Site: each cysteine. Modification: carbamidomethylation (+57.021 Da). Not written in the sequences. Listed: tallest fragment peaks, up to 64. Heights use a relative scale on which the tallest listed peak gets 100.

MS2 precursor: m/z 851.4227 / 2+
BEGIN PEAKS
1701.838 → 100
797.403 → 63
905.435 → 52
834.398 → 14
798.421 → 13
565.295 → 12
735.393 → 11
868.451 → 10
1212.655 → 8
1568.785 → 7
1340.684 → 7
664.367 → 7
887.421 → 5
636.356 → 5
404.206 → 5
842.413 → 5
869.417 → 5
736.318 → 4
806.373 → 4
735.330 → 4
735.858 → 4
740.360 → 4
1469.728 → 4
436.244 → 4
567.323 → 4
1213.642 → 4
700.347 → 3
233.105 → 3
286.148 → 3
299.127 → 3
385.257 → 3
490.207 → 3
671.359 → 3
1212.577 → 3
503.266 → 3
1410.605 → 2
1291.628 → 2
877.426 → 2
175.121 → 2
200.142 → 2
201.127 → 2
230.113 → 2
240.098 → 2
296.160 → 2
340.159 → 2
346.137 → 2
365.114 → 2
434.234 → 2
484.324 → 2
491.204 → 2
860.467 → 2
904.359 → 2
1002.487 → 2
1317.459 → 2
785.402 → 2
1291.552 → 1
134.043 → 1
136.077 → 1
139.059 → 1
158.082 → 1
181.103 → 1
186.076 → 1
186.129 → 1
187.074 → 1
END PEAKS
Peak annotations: {"parent+": 1701.838, "y7+": 797.403, "b9+": 905.435, "b8+": 834.398, "internal-PPLQE": 565.295, "y8+": 868.451, "b15+": 1568.785, "b13+": 1340.684, "internal-PPLQEV": 664.367, "b9-H2O+": 887.421, "parent-H2O++": 842.413, "b7+": 735.330, "b14+": 1469.728, "y6+": 700.347, "y4+": 490.207, "b4+": 434.234, "b10+": 1002.487, "y1+": 134.043}
Assignment: GKFTDADVAPPLQEVD, probability 0.99
Modified residues: none | Monoisotopic mass: 1700.8257 Da | Bonds covered: 9 of 15 | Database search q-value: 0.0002

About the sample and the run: Experimental condition: organism: Physcomitrella patens. Digestion protease: trypsin. The instrument in this experiment was TripleTOF 5600.